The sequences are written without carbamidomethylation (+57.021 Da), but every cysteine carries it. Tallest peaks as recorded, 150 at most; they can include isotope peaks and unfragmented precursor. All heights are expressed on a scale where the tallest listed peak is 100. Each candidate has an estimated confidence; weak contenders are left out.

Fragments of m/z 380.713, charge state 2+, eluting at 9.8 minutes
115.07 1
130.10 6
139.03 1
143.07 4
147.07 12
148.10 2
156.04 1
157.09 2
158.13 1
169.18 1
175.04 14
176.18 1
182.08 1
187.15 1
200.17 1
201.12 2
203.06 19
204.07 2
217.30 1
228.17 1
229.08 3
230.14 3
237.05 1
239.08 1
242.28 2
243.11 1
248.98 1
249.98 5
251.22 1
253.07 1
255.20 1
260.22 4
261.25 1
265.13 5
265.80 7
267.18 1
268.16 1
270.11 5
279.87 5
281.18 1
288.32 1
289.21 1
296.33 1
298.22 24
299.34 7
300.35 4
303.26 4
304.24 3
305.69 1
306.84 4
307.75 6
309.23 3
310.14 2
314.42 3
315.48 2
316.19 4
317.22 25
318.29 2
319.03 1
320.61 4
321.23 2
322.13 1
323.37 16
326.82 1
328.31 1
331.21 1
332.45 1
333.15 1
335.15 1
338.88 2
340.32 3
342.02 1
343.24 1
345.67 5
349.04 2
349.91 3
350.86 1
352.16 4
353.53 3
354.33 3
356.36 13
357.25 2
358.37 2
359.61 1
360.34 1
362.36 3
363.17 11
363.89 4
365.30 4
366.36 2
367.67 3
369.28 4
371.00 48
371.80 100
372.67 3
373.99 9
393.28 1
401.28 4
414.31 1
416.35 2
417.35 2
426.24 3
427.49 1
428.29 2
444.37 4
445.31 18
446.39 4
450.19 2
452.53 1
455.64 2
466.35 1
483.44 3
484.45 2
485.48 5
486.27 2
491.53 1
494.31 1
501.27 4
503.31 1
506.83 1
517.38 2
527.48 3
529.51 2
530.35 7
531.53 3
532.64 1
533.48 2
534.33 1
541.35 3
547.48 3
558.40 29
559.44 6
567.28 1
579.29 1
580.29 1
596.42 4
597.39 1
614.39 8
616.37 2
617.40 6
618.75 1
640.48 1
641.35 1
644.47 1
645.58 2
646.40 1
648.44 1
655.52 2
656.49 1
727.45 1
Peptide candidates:
* DSLQGLK (prob. 0.99)
PTMs: none; Formula: C32H57N9O12; Calculated mass: 759.4127 Da; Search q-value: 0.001
Identified fragments:
y1-NH3 130.10
y1 147.07
a2 175.04
b2 203.06
y2 260.22
b3-H2O 298.22
b3 316.19
y3 317.22
y6^2+ 323.37
prec-H2O^2+ 371.80
b4-H2O 426.24
y4-NH3 428.29
y4 445.31
y4 M+1 446.39
b5 501.27
y5-NH3 541.35
y5 558.40
y5 M+1 559.44
b6 614.39

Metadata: The origin of the sample is Trypanosoma brucei brucei TREU927. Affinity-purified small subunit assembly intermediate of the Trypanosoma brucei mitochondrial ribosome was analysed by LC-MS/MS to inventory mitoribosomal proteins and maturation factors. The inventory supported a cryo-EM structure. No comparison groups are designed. Recorded for this sample: strain: TREU927; material: affinity-purified mitoribosomal small subunit assembly intermediate. Peptides were generated by digestion with trypsin. Note that the instrument was LTQ Orbitrap Elite. Fragments were measured at unit resolution, so match them within 0.5 m/z.